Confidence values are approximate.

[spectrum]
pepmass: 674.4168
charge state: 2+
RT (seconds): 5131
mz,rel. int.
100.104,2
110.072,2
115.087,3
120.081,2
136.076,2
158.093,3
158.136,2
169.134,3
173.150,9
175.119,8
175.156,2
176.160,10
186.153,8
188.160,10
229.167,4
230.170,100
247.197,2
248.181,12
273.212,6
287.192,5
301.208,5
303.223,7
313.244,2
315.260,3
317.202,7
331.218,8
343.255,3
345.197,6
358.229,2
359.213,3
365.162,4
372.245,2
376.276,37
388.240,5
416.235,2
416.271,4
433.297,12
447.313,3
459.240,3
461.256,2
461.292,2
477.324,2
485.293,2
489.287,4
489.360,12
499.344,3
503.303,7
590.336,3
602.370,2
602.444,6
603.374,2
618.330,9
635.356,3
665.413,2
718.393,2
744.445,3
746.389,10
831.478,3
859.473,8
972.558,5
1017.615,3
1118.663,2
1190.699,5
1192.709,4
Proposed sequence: (+229.16)-TGTEQLLK(+229.16)
ID confidence: 99%
Modified residues: a TMT 6/10/11-plex tag on the N-terminus and a TMT 6/10/11-plex tag on K8; Elemental formula: C54[13C]8H108N12[15N]2O18; Share of listed intensity explained: 54%; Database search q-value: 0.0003; Protein match: Peptidylprolyl isomerase (EHUX00137_LOCUS48631, A0A7S3X842); Protein positions: 121-128; Neutral mass: 1346.819 Da; Order taken from the database: none
What each peak is:
376.276,y1
489.360,y2
602.444,y3
1017.615,y7
331.218,b1
388.240,b2
489.287,b3
618.330,b4
746.389,b5
859.473,b6
972.558,b7
303.223,a1
461.292,a3
590.336,a4
718.393,a5
831.478,a6
665.413,precursor-H2O++
230.170,intact tag

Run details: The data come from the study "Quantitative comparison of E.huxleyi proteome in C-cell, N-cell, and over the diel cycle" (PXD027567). The sample is from Emiliania huxleyi. The peptides come from proteins digested with trypsin. Spectra were recorded on Q Exactive HF using HCD fragmentation.